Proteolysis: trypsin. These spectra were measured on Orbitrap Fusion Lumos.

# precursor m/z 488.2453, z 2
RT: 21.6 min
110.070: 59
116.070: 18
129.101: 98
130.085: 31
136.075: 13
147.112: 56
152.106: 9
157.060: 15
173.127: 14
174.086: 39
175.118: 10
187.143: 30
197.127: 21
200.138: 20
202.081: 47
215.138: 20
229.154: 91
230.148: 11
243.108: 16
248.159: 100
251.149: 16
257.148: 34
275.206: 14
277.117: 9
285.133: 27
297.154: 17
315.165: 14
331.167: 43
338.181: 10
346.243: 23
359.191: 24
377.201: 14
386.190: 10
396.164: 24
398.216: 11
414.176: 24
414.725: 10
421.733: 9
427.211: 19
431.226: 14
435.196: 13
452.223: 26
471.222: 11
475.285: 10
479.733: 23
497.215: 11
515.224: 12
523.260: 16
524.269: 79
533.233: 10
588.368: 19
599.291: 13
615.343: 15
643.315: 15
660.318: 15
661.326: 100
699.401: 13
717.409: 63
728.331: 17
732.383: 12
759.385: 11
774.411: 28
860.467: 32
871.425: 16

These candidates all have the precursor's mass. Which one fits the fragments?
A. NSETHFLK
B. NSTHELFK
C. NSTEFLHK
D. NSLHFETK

Candidate D: NSLHFETK. Matches (b and y ions) = 4 for A, 4 for B, 4 for C and 13 for D.

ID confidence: firm, 99%
Explained peaks:
mz,ion
248.16,y2
661.33,y5
129.10,y1-18
524.27,y4
110.07,imm(H)
147.11,y1
202.08,b2
331.17,y5^2
174.09,a2
130.09,y1-17
774.41,y6
285.13,int HF
452.22,b4
414.18,int HFE
396.16,int HFE-18
359.19,y3-18
479.73,parent-17^2
728.33,b6
297.15,b3-18
251.15,int LH
643.32,y5-18
431.23,y7^2
377.20,y3
315.17,b3
599.29,b5
435.20,b4-17
515.22,int HFET
230.15,y2-18
398.22,int LHF
338.18,int SLH
277.12,int FE